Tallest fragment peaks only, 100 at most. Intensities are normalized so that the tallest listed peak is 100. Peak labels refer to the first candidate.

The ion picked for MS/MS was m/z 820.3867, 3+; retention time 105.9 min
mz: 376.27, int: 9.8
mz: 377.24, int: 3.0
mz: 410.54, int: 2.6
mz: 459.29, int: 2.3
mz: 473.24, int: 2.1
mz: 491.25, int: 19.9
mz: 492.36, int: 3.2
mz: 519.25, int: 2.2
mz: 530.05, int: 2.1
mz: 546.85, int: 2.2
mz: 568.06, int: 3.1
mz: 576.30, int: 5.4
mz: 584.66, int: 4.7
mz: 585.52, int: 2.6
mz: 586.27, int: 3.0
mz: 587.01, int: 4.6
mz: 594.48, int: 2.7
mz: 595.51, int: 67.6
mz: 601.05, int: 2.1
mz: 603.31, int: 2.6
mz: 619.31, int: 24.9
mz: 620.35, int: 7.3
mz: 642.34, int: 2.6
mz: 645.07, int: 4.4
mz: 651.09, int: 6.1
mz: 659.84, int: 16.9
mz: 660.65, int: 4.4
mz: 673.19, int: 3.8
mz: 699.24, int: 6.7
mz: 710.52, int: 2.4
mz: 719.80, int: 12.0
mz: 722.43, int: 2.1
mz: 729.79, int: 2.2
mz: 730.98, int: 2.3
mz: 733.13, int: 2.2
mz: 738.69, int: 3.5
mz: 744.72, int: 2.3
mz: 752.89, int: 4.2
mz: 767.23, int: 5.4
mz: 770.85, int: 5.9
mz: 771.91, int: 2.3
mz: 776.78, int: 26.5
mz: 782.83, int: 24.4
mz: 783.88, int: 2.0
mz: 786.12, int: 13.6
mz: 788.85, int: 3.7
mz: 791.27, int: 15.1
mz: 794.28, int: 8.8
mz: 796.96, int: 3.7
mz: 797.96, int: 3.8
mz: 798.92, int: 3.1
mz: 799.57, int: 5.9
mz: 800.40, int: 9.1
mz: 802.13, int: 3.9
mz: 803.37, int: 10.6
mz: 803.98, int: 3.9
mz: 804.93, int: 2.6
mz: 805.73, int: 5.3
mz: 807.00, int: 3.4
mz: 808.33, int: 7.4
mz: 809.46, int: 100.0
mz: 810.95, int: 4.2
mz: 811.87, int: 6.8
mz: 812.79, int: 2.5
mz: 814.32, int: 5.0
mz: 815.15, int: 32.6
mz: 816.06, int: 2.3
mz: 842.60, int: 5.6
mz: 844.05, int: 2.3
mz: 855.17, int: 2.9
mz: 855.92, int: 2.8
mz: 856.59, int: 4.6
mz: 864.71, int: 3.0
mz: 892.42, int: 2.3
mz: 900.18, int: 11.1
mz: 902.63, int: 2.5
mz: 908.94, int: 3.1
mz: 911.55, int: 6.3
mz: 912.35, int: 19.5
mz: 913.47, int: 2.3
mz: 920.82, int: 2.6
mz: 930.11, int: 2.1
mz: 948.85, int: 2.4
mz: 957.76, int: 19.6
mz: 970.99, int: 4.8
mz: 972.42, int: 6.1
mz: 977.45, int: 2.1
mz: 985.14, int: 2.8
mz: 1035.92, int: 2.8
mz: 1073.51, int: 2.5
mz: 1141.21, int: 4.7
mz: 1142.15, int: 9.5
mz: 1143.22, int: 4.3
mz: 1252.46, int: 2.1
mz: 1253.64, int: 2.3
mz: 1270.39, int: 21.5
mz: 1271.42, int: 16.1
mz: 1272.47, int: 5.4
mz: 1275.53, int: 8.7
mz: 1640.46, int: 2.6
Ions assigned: 376.27 y1; 377.24 y1 M+1; 473.24 y2-18; 491.25 y2; 492.36 y2 M+1; 519.25 b4; 595.51 y8^2; 619.31 y3; 659.84 y9^2; 815.15 p-17^3; 970.99 y14^2; 1252.46 b10-18; 1270.39 b10; 1271.42 b10 M+1
Proposed peptide: EFLETQDDYEPSWSLQDK(tmt), almost certain, 99%
Modified residues: a TMT 6/10/11-plex tag on K18; Formula: C107[13C]4H160N23[15N]O39; Backbone bonds with an ion: 6 of 17; Protein match: ADP-ribosylation factor GTPase-activating protein 1 (Arfgap1, Q9EPJ9); Protein positions: 85-102; Measured neutral mass: 2458.138 Da; Order taken from the database: E1-E4, T5-Y9, P11-L15

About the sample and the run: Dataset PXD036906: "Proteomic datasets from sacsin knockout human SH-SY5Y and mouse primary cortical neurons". The sample was obtained from Mus musculus. Proteolytic enzyme: trypsin. Precursors were fragmented using CID. Fragment tolerance: 0.5 m/z.